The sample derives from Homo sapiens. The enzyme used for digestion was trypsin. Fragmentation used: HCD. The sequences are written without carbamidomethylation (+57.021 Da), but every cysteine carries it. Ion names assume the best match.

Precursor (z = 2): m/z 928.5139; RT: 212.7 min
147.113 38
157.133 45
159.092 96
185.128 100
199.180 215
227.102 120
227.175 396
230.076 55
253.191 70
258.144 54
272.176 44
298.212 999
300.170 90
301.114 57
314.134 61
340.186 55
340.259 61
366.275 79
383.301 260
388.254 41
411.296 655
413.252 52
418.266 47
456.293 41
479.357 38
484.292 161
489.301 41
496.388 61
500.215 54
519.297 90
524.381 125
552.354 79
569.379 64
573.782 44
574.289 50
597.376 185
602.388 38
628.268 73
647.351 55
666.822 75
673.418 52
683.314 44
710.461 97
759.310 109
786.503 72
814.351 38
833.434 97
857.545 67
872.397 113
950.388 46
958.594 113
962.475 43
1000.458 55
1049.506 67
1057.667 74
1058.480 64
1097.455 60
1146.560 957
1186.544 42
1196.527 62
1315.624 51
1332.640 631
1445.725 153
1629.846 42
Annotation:
mz,ion
147.113,y1 +K
388.254,y3 +IQ
519.297,y4 +M
647.351,y5 +Q
833.434,y6 +W
962.475,y7 +E
1049.506,y8 +S
1146.560,y9 +P
573.782,y9++
1332.640,y10 +W
666.822,y10++
1445.725,y11 +I
1629.846,y13 +AL
227.175,b2 +LI
298.212,b3 +A
411.296,b4 +L
524.381,b5 +I
710.461,b6 +W
258.144,y2-NH3
1315.624,y10-NH3
199.180,a2
383.301,a4
496.388,a5
157.133,int. IA-CO
185.128,int. IA
272.176,int. IW-CO
300.170,int. IW
314.134,int. PSE
413.252,int. LIW
484.292,int. ALIW
500.215,int. WPSE
628.268,int. PSEWQ
759.310,int. PSEWQM
159.092,imm W
First choice: LIALIWPSEWQMIQK (confident, 99%)
Modifications: none | Chemical formula: C89H138N20O21S | Calculated mass: 1855.0066 Da | Precursor mass error: +3.6 ppm | Share of listed intensity explained: 76% | Backbone bonds with an ion: 12 of 14 | Protein's organism: Homo sapiens | Residues the ladder does not order: I13-Q14